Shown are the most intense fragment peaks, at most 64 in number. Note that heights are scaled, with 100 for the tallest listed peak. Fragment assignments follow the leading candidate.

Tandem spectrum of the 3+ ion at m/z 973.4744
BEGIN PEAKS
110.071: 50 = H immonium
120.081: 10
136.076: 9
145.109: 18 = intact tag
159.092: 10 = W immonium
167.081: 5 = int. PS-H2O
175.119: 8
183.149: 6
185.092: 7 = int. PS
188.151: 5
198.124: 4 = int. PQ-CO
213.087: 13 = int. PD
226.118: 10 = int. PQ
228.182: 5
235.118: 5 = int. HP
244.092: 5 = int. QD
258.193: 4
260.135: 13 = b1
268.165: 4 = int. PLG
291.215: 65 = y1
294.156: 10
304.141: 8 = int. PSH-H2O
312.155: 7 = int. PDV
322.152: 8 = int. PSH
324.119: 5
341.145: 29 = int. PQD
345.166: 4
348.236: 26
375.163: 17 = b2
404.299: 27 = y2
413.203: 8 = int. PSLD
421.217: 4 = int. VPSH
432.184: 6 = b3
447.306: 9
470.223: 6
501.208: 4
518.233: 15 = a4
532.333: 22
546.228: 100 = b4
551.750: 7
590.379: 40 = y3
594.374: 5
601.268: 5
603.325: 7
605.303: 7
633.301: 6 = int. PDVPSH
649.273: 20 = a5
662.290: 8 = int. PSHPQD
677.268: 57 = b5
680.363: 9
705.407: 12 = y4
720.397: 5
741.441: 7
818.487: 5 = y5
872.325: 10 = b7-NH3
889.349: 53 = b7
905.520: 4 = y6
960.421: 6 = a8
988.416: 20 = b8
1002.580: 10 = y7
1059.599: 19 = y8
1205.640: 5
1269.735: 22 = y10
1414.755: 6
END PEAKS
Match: [iTRAQ4plex]-DDGNMPDVPSHPQDPLGPSLDWLK[iTRAQ4plex] (confidence 99%)
Formula: C123[13C]6H196N32[15N]2O41S | Mass error: -5.0 ppm | Intensity explained: 79% | Bond coverage: 16 of 23 | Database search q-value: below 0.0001 | Taxon: Mus musculus | Measured neutral mass: 2917.401 Da

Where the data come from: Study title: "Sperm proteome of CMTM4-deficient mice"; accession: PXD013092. Organism of origin: Mus musculus. The sample: material: sperm; itraq mix: Cmtm4 knockout and wild type. Proteins were proteolysed with trypsin. What were the spectra measured on? Q Exactive.